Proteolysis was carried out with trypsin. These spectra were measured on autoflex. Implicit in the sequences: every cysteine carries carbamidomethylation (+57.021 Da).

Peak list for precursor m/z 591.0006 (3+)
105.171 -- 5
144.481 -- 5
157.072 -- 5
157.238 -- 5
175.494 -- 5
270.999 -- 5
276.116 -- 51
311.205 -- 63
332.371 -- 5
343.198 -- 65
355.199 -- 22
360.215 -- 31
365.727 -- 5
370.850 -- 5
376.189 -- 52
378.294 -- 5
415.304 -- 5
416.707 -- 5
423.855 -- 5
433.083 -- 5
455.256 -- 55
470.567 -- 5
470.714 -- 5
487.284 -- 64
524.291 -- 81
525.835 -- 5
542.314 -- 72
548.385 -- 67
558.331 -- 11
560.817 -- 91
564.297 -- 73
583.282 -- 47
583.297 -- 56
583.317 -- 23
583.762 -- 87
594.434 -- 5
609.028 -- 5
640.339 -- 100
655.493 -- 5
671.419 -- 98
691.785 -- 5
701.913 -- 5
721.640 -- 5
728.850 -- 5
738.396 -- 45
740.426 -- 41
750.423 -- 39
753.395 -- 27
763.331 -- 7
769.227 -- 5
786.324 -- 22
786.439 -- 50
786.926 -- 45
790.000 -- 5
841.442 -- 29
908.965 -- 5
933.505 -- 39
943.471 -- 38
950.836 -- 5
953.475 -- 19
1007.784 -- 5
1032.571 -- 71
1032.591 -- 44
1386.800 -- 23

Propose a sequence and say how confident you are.
1. VVWPSAVVFDLAQALR (prob. 99%)

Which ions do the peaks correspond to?
y5 at 558.331, b6 at 640.339, y6 at 671.419, y7 at 786.439, y14^2+ at 786.926, y8 at 933.505, y9 at 1032.591

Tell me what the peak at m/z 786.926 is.
At m/z 786.926 the ion is y14^2+, which denotes the last 14 residues (WPSAVVFDLAQALR), charge 2+.